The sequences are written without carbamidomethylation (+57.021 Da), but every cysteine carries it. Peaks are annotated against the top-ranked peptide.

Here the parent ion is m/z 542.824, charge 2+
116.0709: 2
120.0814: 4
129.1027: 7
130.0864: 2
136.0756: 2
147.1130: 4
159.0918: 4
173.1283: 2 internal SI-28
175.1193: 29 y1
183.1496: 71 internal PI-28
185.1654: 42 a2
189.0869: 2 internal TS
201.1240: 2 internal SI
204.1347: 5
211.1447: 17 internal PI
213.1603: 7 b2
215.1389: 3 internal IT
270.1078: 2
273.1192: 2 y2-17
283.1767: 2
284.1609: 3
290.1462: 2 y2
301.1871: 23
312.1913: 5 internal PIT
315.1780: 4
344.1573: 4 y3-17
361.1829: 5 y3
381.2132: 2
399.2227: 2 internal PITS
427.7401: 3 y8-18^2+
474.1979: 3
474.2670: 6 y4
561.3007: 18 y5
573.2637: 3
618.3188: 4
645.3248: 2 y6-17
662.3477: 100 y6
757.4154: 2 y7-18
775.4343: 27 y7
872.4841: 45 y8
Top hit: LVPITSIADR
Estimated confidence: 99%
Lower-ranked matches: none in contention
PTMs: none | Molecular formula: C48H85N13O15 | Monoisotopic mass: 1083.6288 Da | Bond coverage: 8 of 9 | Observed mass: 1083.633 Da | Stretches of unproven order: L1-V2

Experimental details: Sample conditions: material: cell pellet. enzyme=trypsin. Note that the instrument was Q Exactive.